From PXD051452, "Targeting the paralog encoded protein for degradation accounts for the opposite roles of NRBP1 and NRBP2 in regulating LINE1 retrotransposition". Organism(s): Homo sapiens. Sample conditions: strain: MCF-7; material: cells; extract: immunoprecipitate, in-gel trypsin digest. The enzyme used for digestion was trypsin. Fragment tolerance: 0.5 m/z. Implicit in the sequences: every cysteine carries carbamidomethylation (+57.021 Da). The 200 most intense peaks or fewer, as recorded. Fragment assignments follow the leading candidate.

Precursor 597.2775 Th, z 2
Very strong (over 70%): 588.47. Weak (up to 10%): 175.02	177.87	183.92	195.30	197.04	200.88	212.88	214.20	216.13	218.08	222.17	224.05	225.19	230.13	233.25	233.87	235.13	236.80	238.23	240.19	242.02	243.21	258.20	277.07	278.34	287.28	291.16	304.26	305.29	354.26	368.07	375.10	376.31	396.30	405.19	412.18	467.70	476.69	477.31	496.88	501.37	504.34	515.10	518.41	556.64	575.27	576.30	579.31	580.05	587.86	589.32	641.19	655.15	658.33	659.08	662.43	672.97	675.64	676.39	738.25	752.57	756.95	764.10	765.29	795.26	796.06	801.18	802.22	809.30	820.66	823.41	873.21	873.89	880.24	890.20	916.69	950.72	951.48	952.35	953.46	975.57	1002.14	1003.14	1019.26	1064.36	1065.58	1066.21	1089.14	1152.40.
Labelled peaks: 304.26: y2, 368.07: b3-NH3, 375.10: y3, 467.70: y8-H2O 2+, 476.69: y8 2+, 515.10: b4-NH3, 575.27: y5, 588.47: prec-H2O 2+, 802.22: b7-NH3, 809.30: y7, 952.35: y8, 953.46: y8 M+1
Shortlist:
#1 QLE(me)M(ox)SAEAER (prob. 60%)
#2 QLEM(ox)SAE(me)AER (prob. 20%)
#3 anything else (prob. 20%)
These differ only in where the modification sits.
Precursor neutral mass: 1192.540 Da